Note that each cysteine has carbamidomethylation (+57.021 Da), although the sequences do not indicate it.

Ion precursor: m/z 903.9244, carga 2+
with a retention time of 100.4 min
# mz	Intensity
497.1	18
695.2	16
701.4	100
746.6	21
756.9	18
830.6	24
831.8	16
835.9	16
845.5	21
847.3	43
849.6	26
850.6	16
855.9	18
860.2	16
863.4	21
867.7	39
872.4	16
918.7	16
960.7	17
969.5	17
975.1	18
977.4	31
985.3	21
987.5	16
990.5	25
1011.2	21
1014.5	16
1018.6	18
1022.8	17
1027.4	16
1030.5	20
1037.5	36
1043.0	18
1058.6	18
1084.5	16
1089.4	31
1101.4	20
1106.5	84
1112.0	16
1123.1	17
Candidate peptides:
* DSYLLNAEAEPSDVNAV (90%)
PTMs: none
Theoretical neutral mass: 1805.8319 Da
Mass error: +1.3 ppm
Backbone bonds with an ion: 4 of 16
Source protein: Uncharacterized ABC transporter ATP-binding protein C16H5.08c (SPBC16H5.08c, O42943)
Organism: Schizosaccharomyces pombe
Observed mass: 1805.834 Da
Interpreted peaks:
701.4	y7
977.4	b9
1030.5	y10
1084.5	y11-NH3
1089.4	b10-NH3
1101.4	y11
1106.5	b10

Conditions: Sample from Schizosaccharomyces pombe OY26. Sample conditions: strain: oy26; material: whole cell lysate; extract: in-gel digest with AspN. Cleavage enzyme: Asp-N. Instrument: LTQ Orbitrap Elite, CID. Fragment masses are of low resolution, good to about 0.5 m/z.